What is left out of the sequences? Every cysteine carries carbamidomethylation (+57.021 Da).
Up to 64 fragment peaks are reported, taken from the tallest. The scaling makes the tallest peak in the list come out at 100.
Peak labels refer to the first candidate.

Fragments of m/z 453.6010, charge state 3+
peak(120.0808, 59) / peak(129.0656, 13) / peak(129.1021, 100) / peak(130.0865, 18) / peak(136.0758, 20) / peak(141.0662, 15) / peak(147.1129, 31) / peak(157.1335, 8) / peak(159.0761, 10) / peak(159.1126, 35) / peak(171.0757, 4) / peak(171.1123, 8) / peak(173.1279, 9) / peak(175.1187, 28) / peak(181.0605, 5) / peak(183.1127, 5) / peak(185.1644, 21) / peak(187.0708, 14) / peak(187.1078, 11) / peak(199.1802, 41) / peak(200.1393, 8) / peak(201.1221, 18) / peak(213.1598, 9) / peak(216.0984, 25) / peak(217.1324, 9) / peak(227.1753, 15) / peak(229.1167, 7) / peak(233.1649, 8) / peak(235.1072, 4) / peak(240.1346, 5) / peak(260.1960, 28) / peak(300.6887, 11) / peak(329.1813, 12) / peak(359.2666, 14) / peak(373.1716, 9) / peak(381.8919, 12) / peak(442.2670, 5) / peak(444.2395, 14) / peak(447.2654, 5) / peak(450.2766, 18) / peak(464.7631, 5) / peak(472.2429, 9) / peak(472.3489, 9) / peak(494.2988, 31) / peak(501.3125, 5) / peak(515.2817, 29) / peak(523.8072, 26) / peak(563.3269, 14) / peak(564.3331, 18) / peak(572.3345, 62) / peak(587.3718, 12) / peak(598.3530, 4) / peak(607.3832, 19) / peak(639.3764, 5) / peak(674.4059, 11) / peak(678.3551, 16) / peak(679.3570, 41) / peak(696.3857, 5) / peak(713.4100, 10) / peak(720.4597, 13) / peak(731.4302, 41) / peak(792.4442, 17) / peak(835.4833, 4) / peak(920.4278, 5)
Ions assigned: 147.1129 y1, 260.1960 y2, 359.2666 y3, 472.3489 y4, 587.3718 y5, 674.4059 y6, 731.4302 y7, 187.1078 b2, 444.2395 b4, 515.2817 b5, 129.1021 y1-H2O, 130.0865 y1-NH3, 713.4100 y7-H2O, 159.1126 a2, 329.1813 internal KEA, 373.1716 internal LGSD, 442.2670 internal KEAL
Potential peptides: {"SVKEALGSDIVLK": "99%"}
Modifications: none
Theoretical neutral mass: 1357.7817 Da
Mass error: -0.4 ppm
Intensity explained: 35%
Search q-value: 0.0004
Protein's organism: Stylophora pistillata
Measured neutral mass: 1357.781 Da
Residues whose order the peaks leave open: S1-V2, K3-E4

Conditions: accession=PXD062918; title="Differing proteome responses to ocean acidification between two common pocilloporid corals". The specimen is from Stylophora pistillata. Experimental condition: material: whole body tissue; treatment: seawater pCO2 ~940 ppm; time: 62 days; medium: seawater at 28 C; method: Q Exactive HF, label-free. Proteins were cut into peptides with trypsin. For these spectra the fragmentation method was HCD.